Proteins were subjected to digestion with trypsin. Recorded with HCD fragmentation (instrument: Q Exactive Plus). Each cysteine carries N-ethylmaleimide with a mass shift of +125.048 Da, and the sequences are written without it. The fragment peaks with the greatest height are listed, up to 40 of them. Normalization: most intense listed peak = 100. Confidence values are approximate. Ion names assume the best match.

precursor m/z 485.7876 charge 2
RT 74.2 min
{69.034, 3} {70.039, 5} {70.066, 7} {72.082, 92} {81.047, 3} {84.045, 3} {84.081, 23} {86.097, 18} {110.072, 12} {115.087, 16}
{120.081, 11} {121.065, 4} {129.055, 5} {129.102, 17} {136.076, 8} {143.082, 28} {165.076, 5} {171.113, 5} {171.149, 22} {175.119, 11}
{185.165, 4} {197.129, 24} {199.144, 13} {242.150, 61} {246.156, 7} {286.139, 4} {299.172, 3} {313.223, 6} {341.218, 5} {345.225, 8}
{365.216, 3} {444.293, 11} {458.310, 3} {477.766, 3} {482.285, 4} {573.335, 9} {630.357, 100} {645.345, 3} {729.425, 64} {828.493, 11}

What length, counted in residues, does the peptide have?
A total of 10 residues.

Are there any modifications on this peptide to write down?
None.

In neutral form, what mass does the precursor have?
It is 969.561 Da, since (m/z − 1.00728) × 2 gives that value.

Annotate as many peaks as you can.
175.12 y1 +R | 246.16 y2 +A | 345.23 y3 +V | 444.29 y4 +V | 573.34 y5 +E | 630.36 y6 +G | 729.43 y7 +V | 365.22 y7++ | 828.49 y8 +V | 143.08 b2 +AA | 242.15 b3 +V | 341.22 b4 +V | 115.09 a2 | 313.22 a4 | 171.11 int AV | 171.15 int VV-CO | 199.14 int VV | 286.14 int VGE | 72.08 immonium V | 84.05 immonium E-H2O

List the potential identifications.
  AAVVGEVVAR 0.99

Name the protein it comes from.
Trifunctional purine biosynthetic protein adenosine-3 (Gart, P00967), residues 1116 to 1125 (shared; other genes: 1).

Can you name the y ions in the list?
y1, y2, y3, y4, y5, y6, y7 and y8.

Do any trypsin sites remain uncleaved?
No site was missed.